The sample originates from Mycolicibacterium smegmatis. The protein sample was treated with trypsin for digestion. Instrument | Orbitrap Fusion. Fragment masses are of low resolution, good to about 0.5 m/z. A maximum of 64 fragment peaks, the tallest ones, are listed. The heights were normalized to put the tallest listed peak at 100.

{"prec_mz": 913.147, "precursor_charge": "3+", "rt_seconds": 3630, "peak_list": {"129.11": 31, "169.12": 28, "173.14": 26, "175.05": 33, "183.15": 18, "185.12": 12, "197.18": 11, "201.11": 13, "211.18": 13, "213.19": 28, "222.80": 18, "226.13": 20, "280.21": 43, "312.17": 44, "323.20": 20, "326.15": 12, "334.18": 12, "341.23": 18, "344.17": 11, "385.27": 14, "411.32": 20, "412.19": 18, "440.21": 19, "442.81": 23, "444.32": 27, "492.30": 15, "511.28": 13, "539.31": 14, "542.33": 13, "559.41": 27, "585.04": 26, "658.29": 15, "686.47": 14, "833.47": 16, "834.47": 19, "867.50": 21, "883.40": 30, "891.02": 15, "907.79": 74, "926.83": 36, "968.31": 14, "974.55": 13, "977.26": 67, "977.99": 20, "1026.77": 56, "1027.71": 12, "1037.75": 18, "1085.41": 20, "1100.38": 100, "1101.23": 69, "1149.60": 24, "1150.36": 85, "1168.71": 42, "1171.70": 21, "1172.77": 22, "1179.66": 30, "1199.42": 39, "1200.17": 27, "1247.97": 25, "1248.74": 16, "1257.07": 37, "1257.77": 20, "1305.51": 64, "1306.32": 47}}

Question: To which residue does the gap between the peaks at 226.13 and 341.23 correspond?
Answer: Spacing 115.10 -> aspartate (D), residue mass 115.03.

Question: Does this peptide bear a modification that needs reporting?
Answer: No modifications to list.

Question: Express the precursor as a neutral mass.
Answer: A neutral mass of 2736.419 Da follows from (m/z − 1.00728) × 3.

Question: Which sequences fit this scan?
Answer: {"KPDVVFVTSPNNPSGQSVPLDDLRR": "99%"}

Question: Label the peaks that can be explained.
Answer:
175.05 → y1
222.80 → y3++
226.13 → b2
280.21 → y4++
323.20 → b3-H2O
341.23 → b3
440.21 → b4
444.32 → y3
492.30 → y8++
539.31 → b5
542.33 → y4-NH3
559.41 → y4
686.47 → b6
834.47 → y15++ or b16++
867.50 → y7-NH3
883.40 → y16++
926.83 → y17++
977.26 → y18++
1026.77 → y19++
1100.38 → y20++
1149.60 → y21++
1199.42 → y22++
1257.07 → y23++
1305.51 → y24++